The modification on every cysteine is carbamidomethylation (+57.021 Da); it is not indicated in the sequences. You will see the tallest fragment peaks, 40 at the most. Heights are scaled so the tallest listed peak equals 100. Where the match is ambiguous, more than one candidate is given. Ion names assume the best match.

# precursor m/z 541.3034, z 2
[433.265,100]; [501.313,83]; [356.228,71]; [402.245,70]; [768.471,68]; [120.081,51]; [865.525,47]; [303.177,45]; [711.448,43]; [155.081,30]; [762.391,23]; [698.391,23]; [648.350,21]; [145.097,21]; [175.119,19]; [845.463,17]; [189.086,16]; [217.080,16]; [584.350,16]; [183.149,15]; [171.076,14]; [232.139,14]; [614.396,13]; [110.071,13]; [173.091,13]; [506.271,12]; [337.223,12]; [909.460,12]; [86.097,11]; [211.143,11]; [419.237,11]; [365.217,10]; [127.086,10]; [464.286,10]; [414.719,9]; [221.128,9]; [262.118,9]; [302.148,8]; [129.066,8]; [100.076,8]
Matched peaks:
175.119	y(1) +R
303.177	y(3) +GA
402.245	y(4) +V
501.313	y(5) +V
614.396	y(6) +I
711.448	y(7) +P
356.228	y(7)^2
768.471	y(8) +G
865.525	y(9) +P
433.265	y(9)^2
217.080	b(2) +TD
189.086	a(2)
127.086	internal PG-28
129.066	internal GA
155.081	internal PG
183.149	internal PI-28
211.143	internal PI
365.217	internal PGPI
464.286	internal PGPIV
86.097	Imm-L/I
Best candidate: TDPGPIVVGAR (confidence 0.99)
Modifications: none | Molecular formula: C47H80N14O15 | Monoisotopic mass: 1080.5928 Da | Precursor mass error: -0.5 ppm | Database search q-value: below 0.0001 | Protein's organism: Amycolatopsis mediterranei

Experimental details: Derived from Amycolatopsis mediterranei S699. Conditions of this sample: material: cells. Proteolytic enzyme: trypsin. Recorded on Q Exactive.